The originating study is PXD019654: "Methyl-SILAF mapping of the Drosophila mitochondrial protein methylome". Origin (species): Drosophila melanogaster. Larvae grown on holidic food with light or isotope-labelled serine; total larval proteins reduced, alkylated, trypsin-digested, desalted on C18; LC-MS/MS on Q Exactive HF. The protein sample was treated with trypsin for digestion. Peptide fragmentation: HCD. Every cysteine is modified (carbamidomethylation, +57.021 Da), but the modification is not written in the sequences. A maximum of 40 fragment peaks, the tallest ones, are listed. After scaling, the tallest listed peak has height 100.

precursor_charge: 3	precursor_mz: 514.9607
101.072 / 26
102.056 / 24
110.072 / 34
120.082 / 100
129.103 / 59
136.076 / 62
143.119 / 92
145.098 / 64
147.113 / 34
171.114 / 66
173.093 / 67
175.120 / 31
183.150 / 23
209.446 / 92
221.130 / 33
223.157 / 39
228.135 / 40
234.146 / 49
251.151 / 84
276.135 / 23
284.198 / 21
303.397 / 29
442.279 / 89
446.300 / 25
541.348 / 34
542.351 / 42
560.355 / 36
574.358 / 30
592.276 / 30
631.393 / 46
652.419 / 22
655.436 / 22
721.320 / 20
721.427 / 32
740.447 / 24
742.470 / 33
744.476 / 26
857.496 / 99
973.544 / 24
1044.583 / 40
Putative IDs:
- TAVQVANDLASGKLR [99%]
Modifications: none
Molecular formula: C65H115N21O22
Calculated mass: 1541.8526 Da
Precursor mass error: +5.0 ppm
Matched intensity: 20%
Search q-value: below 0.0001
Protein match: Trifunctional enzyme subunit alpha, mitochondrial (Mtpalpha, Q9V397)
Residues: 254-268
Organism: Drosophila melanogaster
Assigned peaks: 101.072 (imm(Q)), 145.098 (a2), 173.093 (b2), 175.120 (y1), 560.355 (y5), 631.393 (y6), 744.476 (y7), 973.544 (y9), 1044.583 (y10)
Likely interfering peptide: HLPEDETFQLVSK, charge 3, m/z 514.93; its peaks: 147.113 (y1), 234.146 (y2), 251.151 (b2), 446.300 (y4), 574.358 (y5), 592.276 (b5), 721.320 (b6), 721.427 (y6)